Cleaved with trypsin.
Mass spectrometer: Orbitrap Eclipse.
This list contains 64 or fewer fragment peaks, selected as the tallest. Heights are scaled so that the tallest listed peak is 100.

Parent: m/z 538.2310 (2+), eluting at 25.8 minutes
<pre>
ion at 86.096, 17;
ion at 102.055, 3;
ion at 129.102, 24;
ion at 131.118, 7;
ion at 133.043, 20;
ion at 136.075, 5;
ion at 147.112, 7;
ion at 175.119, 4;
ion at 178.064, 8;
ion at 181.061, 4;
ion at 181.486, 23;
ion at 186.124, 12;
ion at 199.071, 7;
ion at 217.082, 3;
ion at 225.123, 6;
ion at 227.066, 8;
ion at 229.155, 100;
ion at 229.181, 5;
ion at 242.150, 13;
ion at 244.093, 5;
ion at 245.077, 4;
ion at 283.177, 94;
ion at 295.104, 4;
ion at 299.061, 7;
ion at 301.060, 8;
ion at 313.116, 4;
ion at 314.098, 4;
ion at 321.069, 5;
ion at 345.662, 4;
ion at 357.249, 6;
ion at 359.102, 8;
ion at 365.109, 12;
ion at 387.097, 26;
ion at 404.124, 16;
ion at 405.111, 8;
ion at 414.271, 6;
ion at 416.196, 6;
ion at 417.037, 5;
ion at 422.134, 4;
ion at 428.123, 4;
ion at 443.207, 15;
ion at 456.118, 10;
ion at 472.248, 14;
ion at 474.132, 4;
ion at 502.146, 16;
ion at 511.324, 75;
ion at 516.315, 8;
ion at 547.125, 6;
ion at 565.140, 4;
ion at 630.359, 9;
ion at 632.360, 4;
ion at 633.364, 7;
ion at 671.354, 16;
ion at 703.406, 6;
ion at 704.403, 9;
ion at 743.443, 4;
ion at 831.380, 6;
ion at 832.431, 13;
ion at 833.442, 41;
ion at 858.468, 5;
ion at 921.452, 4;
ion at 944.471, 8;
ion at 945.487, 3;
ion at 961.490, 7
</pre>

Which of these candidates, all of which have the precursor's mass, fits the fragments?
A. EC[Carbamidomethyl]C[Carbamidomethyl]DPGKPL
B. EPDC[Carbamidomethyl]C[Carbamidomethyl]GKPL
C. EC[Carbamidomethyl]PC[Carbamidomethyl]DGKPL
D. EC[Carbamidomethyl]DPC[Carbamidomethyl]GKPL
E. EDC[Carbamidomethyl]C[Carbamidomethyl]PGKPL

Answer: E (EDC[Carbamidomethyl]C[Carbamidomethyl]PGKPL). Series b and y, matched ions: 5 for A, 3 for B, 3 for C, 5 for D and 10 for E.

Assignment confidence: 99%
Fragment ions: 86.096 [L/I immonium], 102.055 [a1], 133.043 [C(cam) immonium], 217.082 [a2], 227.066 [b2-H2O], 229.155 [y2], 245.077 [b2], 283.177 [internal PGK], 357.249 [y3], 387.097 [b3-H2O], 405.111 [b3], 414.271 [y4], 416.196 [y7 2+], 443.207 [internal C[Carbamidomethyl]PGK], 511.324 [y5], 547.125 [b4-H2O], 565.140 [b4], 671.354 [y6], 831.380 [y7]